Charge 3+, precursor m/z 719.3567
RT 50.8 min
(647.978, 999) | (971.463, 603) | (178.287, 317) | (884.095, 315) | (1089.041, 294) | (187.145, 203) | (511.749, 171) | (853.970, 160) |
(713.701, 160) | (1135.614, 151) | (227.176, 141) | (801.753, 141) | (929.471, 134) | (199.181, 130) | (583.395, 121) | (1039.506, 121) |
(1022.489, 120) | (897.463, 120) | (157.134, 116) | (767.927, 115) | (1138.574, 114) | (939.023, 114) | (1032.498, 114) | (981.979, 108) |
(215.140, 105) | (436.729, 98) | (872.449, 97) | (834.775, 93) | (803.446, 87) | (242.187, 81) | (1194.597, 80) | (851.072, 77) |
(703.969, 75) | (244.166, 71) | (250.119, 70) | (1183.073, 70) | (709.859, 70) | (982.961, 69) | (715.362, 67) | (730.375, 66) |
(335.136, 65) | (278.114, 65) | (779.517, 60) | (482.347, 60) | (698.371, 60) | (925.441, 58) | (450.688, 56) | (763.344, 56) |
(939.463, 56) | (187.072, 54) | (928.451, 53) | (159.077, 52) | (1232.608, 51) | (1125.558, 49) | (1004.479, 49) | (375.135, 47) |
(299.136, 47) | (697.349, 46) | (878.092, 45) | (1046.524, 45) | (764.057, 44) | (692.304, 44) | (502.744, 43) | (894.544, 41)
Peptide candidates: {"TLPDAFM[Oxidation]HANIGPSDSPITR": 0.60, "another sequence or form": 0.40}
Precursor neutral mass: 2155.048 Da
Explained peaks:
(647.978, 999) = y18³⁺ | (971.463, 603) = y18²⁺ | (178.287, 317) = ? | (884.095, 315) = ? | (1089.041, 294) = ? | (187.145, 203) = a2 | (511.749, 171) = ? | (853.970, 160) = ? |
(713.701, 160) = ? | (1135.614, 151) = ? | (227.176, 141) = ? | (801.753, 141) = ? | (929.471, 134) = y9 | (199.181, 130) = ? | (583.395, 121) = ? | (1039.506, 121) = ? |
(1022.489, 120) = ? | (897.463, 120) = ? | (157.134, 116) = ? | (767.927, 115) = ? | (1138.574, 114) = ? | (939.023, 114) = ? | (1032.498, 114) = ? | (981.979, 108) = ? |
(215.140, 105) = b2 | (436.729, 98) = y8²⁺ | (872.449, 97) = y8 | (834.775, 93) = ? | (803.446, 87) = ? | (242.187, 81) = ? | (1194.597, 80) = ? | (851.072, 77) = ? |
(703.969, 75) = ? | (244.166, 71) = ? | (250.119, 70) = ? | (1183.073, 70) = ? | (709.859, 70) = ? | (982.961, 69) = b19-NH3²⁺ | (715.362, 67) = ? | (730.375, 66) = ? |
(335.136, 65) = ? | (278.114, 65) = ? | (779.517, 60) = ? | (482.347, 60) = ? | (698.371, 60) = ? | (925.441, 58) = ? | (450.688, 56) = ? | (763.344, 56) = ? |
(939.463, 56) = y18-CH4SO²⁺ | (187.072, 54) = ? | (928.451, 53) = ? | (159.077, 52) = ? | (1232.608, 51) = ? | (1125.558, 49) = ? | (1004.479, 49) = ? | (375.135, 47) = ? |
(299.136, 47) = ? | (697.349, 46) = ? | (878.092, 45) = ? | (1046.524, 45) = ? | (764.057, 44) = ? | (692.304, 44) = ? | (502.744, 43) = ? | (894.544, 41) = ?

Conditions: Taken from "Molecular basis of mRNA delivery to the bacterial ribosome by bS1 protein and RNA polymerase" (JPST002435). The sample is from Escherichia coli. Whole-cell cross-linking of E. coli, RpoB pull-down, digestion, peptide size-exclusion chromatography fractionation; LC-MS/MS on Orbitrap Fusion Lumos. The sample: fraction: peptide SEC fraction 8. Proteolysis was carried out with trypsin. The peptide ions were fragmented by HCD; the mass spectrometer was Orbitrap Fusion Lumos.